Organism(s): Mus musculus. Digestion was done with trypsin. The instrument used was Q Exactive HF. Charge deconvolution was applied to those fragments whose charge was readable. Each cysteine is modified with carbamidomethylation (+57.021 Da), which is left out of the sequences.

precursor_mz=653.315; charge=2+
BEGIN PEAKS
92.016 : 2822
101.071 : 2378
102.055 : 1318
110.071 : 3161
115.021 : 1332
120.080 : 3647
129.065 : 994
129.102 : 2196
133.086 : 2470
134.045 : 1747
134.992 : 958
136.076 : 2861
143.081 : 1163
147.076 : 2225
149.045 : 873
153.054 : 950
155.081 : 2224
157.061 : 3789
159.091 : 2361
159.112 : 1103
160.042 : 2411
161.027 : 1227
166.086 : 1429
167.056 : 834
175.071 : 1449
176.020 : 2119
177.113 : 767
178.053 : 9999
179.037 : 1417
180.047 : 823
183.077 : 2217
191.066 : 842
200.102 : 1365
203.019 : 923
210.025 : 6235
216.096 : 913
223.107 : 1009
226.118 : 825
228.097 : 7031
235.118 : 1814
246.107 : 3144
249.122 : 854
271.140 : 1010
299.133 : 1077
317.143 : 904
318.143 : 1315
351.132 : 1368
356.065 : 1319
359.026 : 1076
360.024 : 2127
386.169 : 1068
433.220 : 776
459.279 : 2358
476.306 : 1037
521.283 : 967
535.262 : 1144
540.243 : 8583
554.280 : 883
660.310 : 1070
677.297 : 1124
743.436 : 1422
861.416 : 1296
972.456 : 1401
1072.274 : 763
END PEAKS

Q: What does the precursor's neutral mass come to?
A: 1304.615 Da. Working: subtract the proton mass 1.00728 from the m/z, then multiply by 2.

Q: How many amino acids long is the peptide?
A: It has 13 residues.

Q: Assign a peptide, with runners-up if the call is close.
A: SSAAQAIHPGYGF, near certain, 99%

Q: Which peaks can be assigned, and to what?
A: 101.071 imm Q, 110.071 imm H, 120.080 imm F, 136.076 imm Y, 147.076 a2, 157.061 b2-H2O, 166.086 y1, 175.071 b2, 223.107 y2, 228.097 b3-H2O, 246.107 b3, 271.140 int(AAQ), 299.133 b4-H2O, 317.143 b4, 318.143 int(PGY), 386.169 y3, 540.243 y5, 677.297 y6, 861.416 y8, 972.456 y9-NH3

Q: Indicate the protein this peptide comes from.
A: Methylcrotonoyl-CoA carboxylase subunit alpha, mitochondrial (Mccc1, Q99MR8), residues 115 to 127.

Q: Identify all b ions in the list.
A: b2, b3 and b4.

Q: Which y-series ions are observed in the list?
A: y1, y2, y3, y5, y6 and y8.

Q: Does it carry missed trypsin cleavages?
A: None.